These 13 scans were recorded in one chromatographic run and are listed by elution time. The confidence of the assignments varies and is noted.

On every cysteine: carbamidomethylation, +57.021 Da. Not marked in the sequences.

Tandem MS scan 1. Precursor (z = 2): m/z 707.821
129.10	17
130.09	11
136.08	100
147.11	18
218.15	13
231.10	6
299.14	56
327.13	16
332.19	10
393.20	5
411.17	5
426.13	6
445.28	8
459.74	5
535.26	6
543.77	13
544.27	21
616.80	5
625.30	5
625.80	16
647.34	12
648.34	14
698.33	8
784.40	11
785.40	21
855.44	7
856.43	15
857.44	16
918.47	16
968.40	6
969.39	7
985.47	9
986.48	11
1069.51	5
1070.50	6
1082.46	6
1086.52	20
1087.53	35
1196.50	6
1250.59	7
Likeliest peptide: YDM(+15.99)APAMHVAHR - toss-up
Neutral mass: 1413.627 Da
Fragment annotation:
129.10	17	n/a
130.09	11	n/a
136.08	100	imm. Y
147.11	18	n/a
218.15	13	n/a
231.10	6	n/a
299.14	56	n/a
327.13	16	n/a
332.19	10	n/a
393.20	5	n/a
411.17	5	n/a
426.13	6	b(3)
445.28	8	n/a
459.74	5	y(8)²⁺
535.26	6	n/a
543.77	13	n/a
544.27	21	n/a
616.80	5	n/a
625.30	5	n/a
625.80	16	n/a
647.34	12	n/a
648.34	14	n/a
698.33	8	n/a
784.40	11	n/a
785.40	21	n/a
855.44	7	n/a
856.43	15	n/a
857.44	16	n/a
918.47	16	y(8)
968.40	6	n/a
969.39	7	n/a
985.47	9	n/a
986.48	11	n/a
1069.51	5	n/a
1070.50	6	n/a
1082.46	6	n/a
1086.52	20	n/a
1087.53	35	n/a
1196.50	6	n/a
1250.59	7	n/a

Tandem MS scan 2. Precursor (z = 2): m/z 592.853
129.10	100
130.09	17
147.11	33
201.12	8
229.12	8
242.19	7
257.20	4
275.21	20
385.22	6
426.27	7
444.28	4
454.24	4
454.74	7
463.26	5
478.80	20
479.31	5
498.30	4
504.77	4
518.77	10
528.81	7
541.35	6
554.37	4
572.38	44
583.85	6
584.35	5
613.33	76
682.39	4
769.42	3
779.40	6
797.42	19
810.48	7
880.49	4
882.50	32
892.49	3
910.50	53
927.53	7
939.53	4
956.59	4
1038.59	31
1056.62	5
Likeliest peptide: VEIRDPSLKK - very likely
Intensity explained: 86%
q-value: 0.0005
Neutral mass: 1183.691 Da
Residues the ladder does not order: V1-E2, I3-R4, P6-S7
Fragment annotation:
129.10	100	y(1)-H2O
130.09	17	y(1)-NH3
147.11	33	y(1)
201.12	8	a(2)
229.12	8	b(2)
242.19	7	int LK
257.20	4	y(2)-H2O
275.21	20	y(2)
385.22	6	int IRD
426.27	7	int PSLK
444.28	4	n/a
454.24	4	n/a
454.74	7	n/a
463.26	5	n/a
478.80	20	y(8)²⁺
479.31	5	n/a
498.30	4	b(4)
504.77	4	n/a
518.77	10	n/a
528.81	7	n/a
541.35	6	n/a
554.37	4	y(5)-H2O
572.38	44	y(5)
583.85	6	p-H2O²⁺
584.35	5	n/a
613.33	76	b(5)
682.39	4	n/a
769.42	3	a(7)
779.40	6	b(7)-H2O
797.42	19	b(7)
810.48	7	n/a
880.49	4	n/a
882.50	32	a(8)
892.49	3	b(8)-H2O
910.50	53	b(8)
927.53	7	n/a
939.53	4	n/a
956.59	4	y(8)
1038.59	31	b(9)
1056.62	5	n/a

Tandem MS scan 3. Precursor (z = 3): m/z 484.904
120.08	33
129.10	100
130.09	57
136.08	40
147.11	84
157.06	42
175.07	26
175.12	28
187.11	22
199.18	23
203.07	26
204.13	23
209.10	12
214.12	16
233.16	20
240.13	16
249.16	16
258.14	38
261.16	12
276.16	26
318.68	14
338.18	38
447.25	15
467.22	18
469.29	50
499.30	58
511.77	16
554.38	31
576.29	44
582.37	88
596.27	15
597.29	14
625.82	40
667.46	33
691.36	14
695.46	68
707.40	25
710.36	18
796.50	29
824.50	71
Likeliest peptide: SDVEELRYEQGK - near certain
Intensity explained: 36%
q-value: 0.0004
Neutral mass: 1451.690 Da
Residues the ladder does not order: S1-D2, L6-Q10
Fragment annotation:
120.08	33	n/a
129.10	100	y(1)-H2O
130.09	57	y(1)-NH3
136.08	40	imm. Y
147.11	84	y(1)
157.06	42	n/a
175.07	26	a(2)
175.12	28	n/a
187.11	22	y(2)-NH3
199.18	23	n/a
203.07	26	b(2)
204.13	23	y(2)
209.10	12	n/a
214.12	16	n/a
233.16	20	n/a
240.13	16	n/a
249.16	16	n/a
258.14	38	n/a
261.16	12	n/a
276.16	26	n/a
318.68	14	n/a
338.18	38	n/a
447.25	15	y(7)²⁺
467.22	18	n/a
469.29	50	n/a
499.30	58	n/a
511.77	16	y(8)²⁺
554.38	31	n/a
576.29	44	y(9)²⁺
582.37	88	n/a
596.27	15	n/a
597.29	14	n/a
625.82	40	y(10)²⁺
667.46	33	n/a
691.36	14	n/a
695.46	68	n/a
707.40	25	n/a
710.36	18	n/a
796.50	29	n/a
824.50	71	n/a

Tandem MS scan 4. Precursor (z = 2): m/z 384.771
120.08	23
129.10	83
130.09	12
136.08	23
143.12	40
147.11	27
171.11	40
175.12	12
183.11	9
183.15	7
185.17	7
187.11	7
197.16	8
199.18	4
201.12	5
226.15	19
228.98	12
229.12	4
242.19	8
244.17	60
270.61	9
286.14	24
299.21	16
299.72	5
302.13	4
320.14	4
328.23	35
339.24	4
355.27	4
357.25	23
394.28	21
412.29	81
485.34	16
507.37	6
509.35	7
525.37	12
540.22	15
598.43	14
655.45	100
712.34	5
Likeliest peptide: IGIKLPK - near certain
Intensity explained: 76%
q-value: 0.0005
Neutral mass: 767.527 Da
Residues the ladder does not order: none
Fragment annotation:
120.08	23	n/a
129.10	83	y(1)-H2O
130.09	12	y(1)-NH3
136.08	23	n/a
143.12	40	a(2)
147.11	27	y(1)
171.11	40	b(2)
175.12	12	n/a
183.11	9	n/a
183.15	7	n/a
185.17	7	n/a
187.11	7	n/a
197.16	8	n/a
199.18	4	n/a
201.12	5	n/a
226.15	19	y(2)-H2O
228.98	12	n/a
229.12	4	n/a
242.19	8	int IK
244.17	60	y(2)
270.61	9	n/a
286.14	24	n/a
299.21	16	int GIK
299.72	5	y(5)²⁺
302.13	4	n/a
320.14	4	n/a
328.23	35	y(6)²⁺
339.24	4	n/a
355.27	4	int IKL
357.25	23	y(3)
394.28	21	b(4)-H2O
412.29	81	b(4)
485.34	16	y(4)
507.37	6	b(5)-H2O
509.35	7	n/a
525.37	12	b(5)
540.22	15	n/a
598.43	14	y(5)
655.45	100	y(6)
712.34	5	n/a

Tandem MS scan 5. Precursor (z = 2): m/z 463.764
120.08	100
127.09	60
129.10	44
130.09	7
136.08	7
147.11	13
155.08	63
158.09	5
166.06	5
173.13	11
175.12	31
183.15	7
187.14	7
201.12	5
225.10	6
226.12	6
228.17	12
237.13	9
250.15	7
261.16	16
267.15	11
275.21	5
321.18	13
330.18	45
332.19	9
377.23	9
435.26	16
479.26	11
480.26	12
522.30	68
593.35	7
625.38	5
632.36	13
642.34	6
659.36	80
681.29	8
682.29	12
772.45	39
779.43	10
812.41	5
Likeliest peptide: GPLHSFLR - near certain
Intensity explained: 65%
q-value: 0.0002
Neutral mass: 925.513 Da
Residues the ladder does not order: G1-P2, S5-L7
Fragment annotation:
120.08	100	imm. F
127.09	60	a(2)
129.10	44	n/a
130.09	7	n/a
136.08	7	n/a
147.11	13	n/a
155.08	63	b(2)
158.09	5	y(1)-NH3
166.06	5	n/a
173.13	11	n/a
175.12	31	y(1)
183.15	7	n/a
187.14	7	n/a
201.12	5	n/a
225.10	6	int HS
226.12	6	n/a
228.17	12	n/a
237.13	9	n/a
250.15	7	b(3)-H2O
261.16	16	n/a
267.15	11	n/a
275.21	5	n/a
321.18	13	y(5)-H2O²⁺
330.18	45	y(5)²⁺
332.19	9	n/a
377.23	9	n/a
435.26	16	n/a
479.26	11	n/a
480.26	12	n/a
522.30	68	y(4)
593.35	7	n/a
625.38	5	n/a
632.36	13	n/a
642.34	6	y(5)-NH3
659.36	80	y(5)
681.29	8	n/a
682.29	12	n/a
772.45	39	y(6)
779.43	10	n/a
812.41	5	n/a

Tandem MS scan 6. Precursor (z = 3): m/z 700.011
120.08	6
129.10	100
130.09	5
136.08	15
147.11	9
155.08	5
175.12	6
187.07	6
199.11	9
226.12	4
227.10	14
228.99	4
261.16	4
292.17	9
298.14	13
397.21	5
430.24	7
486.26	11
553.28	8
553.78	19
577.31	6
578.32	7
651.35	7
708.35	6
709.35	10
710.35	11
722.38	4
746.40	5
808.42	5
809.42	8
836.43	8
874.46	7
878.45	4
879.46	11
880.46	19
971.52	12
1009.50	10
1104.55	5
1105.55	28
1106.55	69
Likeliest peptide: GEVFAAHANTEPGAGSDVAGIK - toss-up
Neutral mass: 2097.011 Da
Fragment annotation:
120.08	6	imm. F
129.10	100	y(1)-H2O
130.09	5	y(1)-NH3
136.08	15	n/a
147.11	9	y(1)
155.08	5	n/a
175.12	6	n/a
187.07	6	b(2)
199.11	9	n/a
226.12	4	n/a
227.10	14	n/a
228.99	4	n/a
261.16	4	n/a
292.17	9	n/a
298.14	13	n/a
397.21	5	n/a
430.24	7	n/a
486.26	11	y(11)²⁺
553.28	8	n/a
553.78	19	n/a
577.31	6	n/a
578.32	7	n/a
651.35	7	n/a
708.35	6	n/a
709.35	10	n/a
710.35	11	n/a
722.38	4	n/a
746.40	5	y(8)
808.42	5	n/a
809.42	8	n/a
836.43	8	n/a
874.46	7	y(10)
878.45	4	n/a
879.46	11	n/a
880.46	19	n/a
971.52	12	y(11)
1009.50	10	n/a
1104.55	5	n/a
1105.55	28	n/a
1106.55	69	n/a

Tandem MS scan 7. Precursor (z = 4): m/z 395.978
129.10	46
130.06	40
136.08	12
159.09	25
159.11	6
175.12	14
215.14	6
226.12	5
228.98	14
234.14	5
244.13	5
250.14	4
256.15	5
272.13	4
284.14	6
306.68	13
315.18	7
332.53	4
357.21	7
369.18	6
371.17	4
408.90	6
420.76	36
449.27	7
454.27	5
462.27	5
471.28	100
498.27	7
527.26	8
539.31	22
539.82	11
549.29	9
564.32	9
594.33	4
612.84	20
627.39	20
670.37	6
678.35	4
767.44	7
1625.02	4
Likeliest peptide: LKDPWTGRPLLER - near certain
Intensity explained: 54%
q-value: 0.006
Neutral mass: 1579.883 Da
Residues the ladder does not order: L1-K2, G7-R8, P9-E12
Fragment annotation:
129.10	46	n/a
130.06	40	n/a
136.08	12	n/a
159.09	25	imm. W
159.11	6	n/a
175.12	14	y(1)
215.14	6	n/a
226.12	5	n/a
228.98	14	n/a
234.14	5	n/a
244.13	5	int KD
250.14	4	n/a
256.15	5	int PW-CO
272.13	4	n/a
284.14	6	int PW
306.68	13	n/a
315.18	7	int TGR
332.53	4	n/a
357.21	7	b(3)
369.18	6	n/a
371.17	4	n/a
408.90	6	y(10)³⁺
420.76	36	y(7)²⁺
449.27	7	n/a
454.27	5	b(4)
462.27	5	y(8)-H2O²⁺
471.28	100	y(8)²⁺
498.27	7	n/a
527.26	8	int KDPW
539.31	22	n/a
539.82	11	n/a
549.29	9	n/a
564.32	9	y(9)²⁺
594.33	4	n/a
612.84	20	y(10)²⁺
627.39	20	y(5)
670.37	6	y(11)²⁺
678.35	4	n/a
767.44	7	n/a
1625.02	4	n/a

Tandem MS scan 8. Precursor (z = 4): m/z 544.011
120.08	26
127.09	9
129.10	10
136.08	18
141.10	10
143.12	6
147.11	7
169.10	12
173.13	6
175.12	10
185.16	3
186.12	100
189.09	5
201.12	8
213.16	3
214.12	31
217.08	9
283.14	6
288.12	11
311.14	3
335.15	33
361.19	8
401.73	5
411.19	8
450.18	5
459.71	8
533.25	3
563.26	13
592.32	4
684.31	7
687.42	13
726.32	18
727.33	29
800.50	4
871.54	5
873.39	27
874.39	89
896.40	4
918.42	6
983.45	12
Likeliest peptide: IDIHGGGMDLVFPHHENER - very likely
Intensity explained: 13%
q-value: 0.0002
Neutral mass: 2172.015 Da
Residues the ladder does not order: I1-D9, L10-V11, H15-E18
Fragment annotation:
120.08	26	imm. F
127.09	9	n/a
129.10	10	n/a
136.08	18	n/a
141.10	10	n/a
143.12	6	n/a
147.11	7	n/a
169.10	12	n/a
173.13	6	n/a
175.12	10	y(1)
185.16	3	n/a
186.12	100	n/a
189.09	5	n/a
201.12	8	a(2)
213.16	3	n/a
214.12	31	n/a
217.08	9	n/a
283.14	6	n/a
288.12	11	n/a
311.14	3	n/a
335.15	33	n/a
361.19	8	n/a
401.73	5	n/a
411.19	8	y(6)²⁺
450.18	5	n/a
459.71	8	y(7)²⁺
533.25	3	y(8)²⁺
563.26	13	n/a
592.32	4	n/a
684.31	7	y(5)
687.42	13	n/a
726.32	18	n/a
727.33	29	n/a
800.50	4	n/a
871.54	5	n/a
873.39	27	n/a
874.39	89	n/a
896.40	4	b(9)
918.42	6	y(7)
983.45	12	n/a

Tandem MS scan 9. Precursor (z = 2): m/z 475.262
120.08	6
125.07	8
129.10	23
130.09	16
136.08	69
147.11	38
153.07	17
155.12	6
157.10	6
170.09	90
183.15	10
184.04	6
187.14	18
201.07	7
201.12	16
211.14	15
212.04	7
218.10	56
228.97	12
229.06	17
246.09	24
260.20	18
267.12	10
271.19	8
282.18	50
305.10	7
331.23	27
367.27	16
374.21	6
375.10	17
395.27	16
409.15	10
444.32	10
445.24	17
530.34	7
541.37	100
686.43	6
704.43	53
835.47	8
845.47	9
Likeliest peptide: NMYPLAIK - near certain
Intensity explained: 69%
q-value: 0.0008
Neutral mass: 948.509 Da
Residues the ladder does not order: none
Fragment annotation:
120.08	6	n/a
125.07	8	n/a
129.10	23	y(1)-H2O
130.09	16	y(1)-NH3
136.08	69	imm. Y
147.11	38	y(1)
153.07	17	n/a
155.12	6	n/a
157.10	6	n/a
170.09	90	n/a
183.15	10	int PL-CO
184.04	6	n/a
187.14	18	n/a
201.07	7	n/a
201.12	16	n/a
211.14	15	int PL
212.04	7	n/a
218.10	56	a(2)
228.97	12	n/a
229.06	17	b(2)-NH3
246.09	24	b(2)
260.20	18	y(2)
267.12	10	n/a
271.19	8	y(5)²⁺
282.18	50	int PLA
305.10	7	n/a
331.23	27	y(3)
367.27	16	n/a
374.21	6	int YPL
375.10	17	n/a
395.27	16	int PLAI
409.15	10	b(3)
444.32	10	y(4)
445.24	17	int YPLA
530.34	7	n/a
541.37	100	y(5)
686.43	6	n/a
704.43	53	y(6)
835.47	8	y(7)
845.47	9	n/a

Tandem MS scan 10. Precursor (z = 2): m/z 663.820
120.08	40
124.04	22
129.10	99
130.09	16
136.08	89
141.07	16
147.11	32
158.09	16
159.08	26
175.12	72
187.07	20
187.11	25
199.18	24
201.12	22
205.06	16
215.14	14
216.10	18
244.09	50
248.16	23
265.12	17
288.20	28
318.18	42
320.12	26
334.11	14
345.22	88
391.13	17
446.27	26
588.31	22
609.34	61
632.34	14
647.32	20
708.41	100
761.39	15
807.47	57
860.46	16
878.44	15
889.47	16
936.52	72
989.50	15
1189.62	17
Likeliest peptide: DAGM(+15.99)EVVYTGLR - near certain
Intensity explained: 59%
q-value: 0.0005
Neutral mass: 1325.625 Da
Residues the ladder does not order: D1-A2
Fragment annotation:
120.08	40	n/a
124.04	22	n/a
129.10	99	n/a
130.09	16	n/a
136.08	89	imm. Y
141.07	16	n/a
147.11	32	n/a
158.09	16	y(1)-NH3
159.08	26	a(2)
175.12	72	y(1)
187.07	20	b(2)
187.11	25	n/a
199.18	24	n/a
201.12	22	n/a
205.06	16	int GM(+15.99)
215.14	14	n/a
216.10	18	a(3)
244.09	50	b(3)
248.16	23	n/a
265.12	17	int YT
288.20	28	y(2)
318.18	42	n/a
320.12	26	n/a
334.11	14	int GM(+15.99)E
345.22	88	y(3)
391.13	17	b(4)
446.27	26	y(4)
588.31	22	n/a
609.34	61	y(5)
632.34	14	n/a
647.32	20	n/a
708.41	100	y(6)
761.39	15	n/a
807.47	57	y(7)
860.46	16	n/a
878.44	15	n/a
889.47	16	n/a
936.52	72	y(8)
989.50	15	n/a
1189.62	17	n/a

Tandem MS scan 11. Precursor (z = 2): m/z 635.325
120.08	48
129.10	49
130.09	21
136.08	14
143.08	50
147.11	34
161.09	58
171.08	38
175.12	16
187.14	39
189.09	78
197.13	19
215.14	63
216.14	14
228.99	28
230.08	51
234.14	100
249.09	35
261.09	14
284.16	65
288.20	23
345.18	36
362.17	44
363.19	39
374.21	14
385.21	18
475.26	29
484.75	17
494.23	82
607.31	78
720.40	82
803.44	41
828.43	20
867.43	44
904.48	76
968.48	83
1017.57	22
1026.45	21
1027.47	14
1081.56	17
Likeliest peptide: STLTM(+15.99)IIMESK - near certain
Intensity explained: 83%
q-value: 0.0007
Neutral mass: 1268.635 Da
Residues the ladder does not order: S1-T2
Fragment annotation:
120.08	48	n/a
129.10	49	y(1)-H2O
130.09	21	y(1)-NH3
136.08	14	n/a
143.08	50	n/a
147.11	34	y(1)
161.09	58	a(2)
171.08	38	b(2)-H2O
175.12	16	n/a
187.14	39	int TL-CO
189.09	78	b(2)
197.13	19	int TL-H2O
215.14	63	int TL
216.14	14	y(2)-H2O
228.99	28	n/a
230.08	51	n/a
234.14	100	y(2)
249.09	35	int TM(+15.99)
261.09	14	int ME
284.16	65	b(3)-H2O
288.20	23	n/a
345.18	36	y(3)-H2O
362.17	44	int LTM(+15.99)
363.19	39	y(3)
374.21	14	int M(+15.99)II
385.21	18	b(4)-H2O
475.26	29	int LTM(+15.99)I
484.75	17	y(8)²⁺
494.23	82	y(4)
607.31	78	y(5)
720.40	82	y(6)
803.44	41	y(7)-CH4SO
828.43	20	n/a
867.43	44	y(7)
904.48	76	y(8)-CH4SO
968.48	83	y(8)
1017.57	22	y(9)-CH4SO
1026.45	21	n/a
1027.47	14	n/a
1081.56	17	y(9)

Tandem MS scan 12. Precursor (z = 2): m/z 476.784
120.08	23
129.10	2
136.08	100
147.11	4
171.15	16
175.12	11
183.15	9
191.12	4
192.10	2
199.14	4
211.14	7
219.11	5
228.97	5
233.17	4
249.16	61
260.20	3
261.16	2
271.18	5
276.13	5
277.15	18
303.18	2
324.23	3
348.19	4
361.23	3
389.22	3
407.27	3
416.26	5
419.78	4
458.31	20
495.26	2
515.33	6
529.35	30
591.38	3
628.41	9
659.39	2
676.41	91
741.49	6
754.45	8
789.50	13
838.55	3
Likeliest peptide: YLFAGILR - near certain
Intensity explained: 78%
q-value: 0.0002
Neutral mass: 951.553 Da
Residues the ladder does not order: G5-L7
Fragment annotation:
120.08	23	imm. F
129.10	2	n/a
136.08	100	imm. Y
147.11	4	n/a
171.15	16	n/a
175.12	11	y(1)
183.15	9	n/a
191.12	4	int FA-CO
192.10	2	n/a
199.14	4	n/a
211.14	7	n/a
219.11	5	int FA
228.97	5	n/a
233.17	4	int LF-CO
249.16	61	a(2)
260.20	3	n/a
261.16	2	int LF
271.18	5	y(2)-NH3
276.13	5	int FAG
277.15	18	b(2)
303.18	2	n/a
324.23	3	n/a
348.19	4	n/a
361.23	3	n/a
389.22	3	int LFAG
407.27	3	n/a
416.26	5	n/a
419.78	4	n/a
458.31	20	y(4)
495.26	2	b(4)
515.33	6	n/a
529.35	30	y(5)
591.38	3	n/a
628.41	9	n/a
659.39	2	y(6)-NH3
676.41	91	y(6)
741.49	6	n/a
754.45	8	n/a
789.50	13	y(7)
838.55	3	n/a
Apparently also in the isolation window: IPLLVLAGR, 2+, precursor 476.32. Ions: 211.14 (b(2)), 303.18 (y(3)), 324.23 (b(3)), 416.26 (y(4)), 515.33 (y(5)), 628.41 (y(6)), 741.49 (y(7)), 838.55 (y(8))

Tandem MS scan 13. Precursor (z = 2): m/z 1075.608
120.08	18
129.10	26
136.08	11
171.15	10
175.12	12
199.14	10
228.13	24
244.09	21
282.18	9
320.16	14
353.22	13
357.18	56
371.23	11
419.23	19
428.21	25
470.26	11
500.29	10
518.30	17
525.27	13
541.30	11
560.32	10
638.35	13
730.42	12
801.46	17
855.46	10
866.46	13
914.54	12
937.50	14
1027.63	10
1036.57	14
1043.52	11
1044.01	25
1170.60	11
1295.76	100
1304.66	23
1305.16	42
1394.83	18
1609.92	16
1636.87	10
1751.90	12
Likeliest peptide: INELASQVPINEALLDAVIK - very likely
Intensity explained: 44%
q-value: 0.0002
Neutral mass: 2149.201 Da
Residues the ladder does not order: I1-N2, S6-Q7, P9-K20
Fragment annotation:
120.08	18	n/a
129.10	26	y(1)-H2O
136.08	11	n/a
171.15	10	n/a
175.12	12	n/a
199.14	10	n/a
228.13	24	b(2)
244.09	21	n/a
282.18	9	n/a
320.16	14	n/a
353.22	13	n/a
357.18	56	b(3)
371.23	11	n/a
419.23	19	n/a
428.21	25	int NELA
470.26	11	b(4)
500.29	10	n/a
518.30	17	n/a
525.27	13	int PINEA
541.30	11	b(5)
560.32	10	n/a
638.35	13	int PINEAL
730.42	12	n/a
801.46	17	n/a
855.46	10	b(8)
866.46	13	n/a
914.54	12	n/a
937.50	14	n/a
1027.63	10	n/a
1036.57	14	n/a
1043.52	11	n/a
1044.01	25	n/a
1170.60	11	n/a
1295.76	100	y(12)
1304.66	23	n/a
1305.16	42	n/a
1394.83	18	y(13)
1609.92	16	y(15)
1636.87	10	n/a
1751.90	12	n/a
Apparently also in the isolation window: VVTAFVPGDGGVNFIDEHDEVIIAGIGGTLGR, 3+, precursor 1075.56. Ions: 175.12 (y(1)), 199.14 (b(2)), 371.23 (b(4)), 518.30 (b(5)), 560.32 (y(6)), 730.42 (y(8)), 801.46 (y(9)), 914.54 (y(10)), 1027.63 (y(11)), 1636.87 (y(16)), 1751.90 (y(17))

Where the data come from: Experimental condition: organism: Metallosphaera javensis and Candidatus Micrarchaeota ARM-1; material: whole cells; treatment: co-culture with symbiont ARM-1. Digestion was done with trypsin. Fragmentation: HCD; instrument: Orbitrap Exploris 480.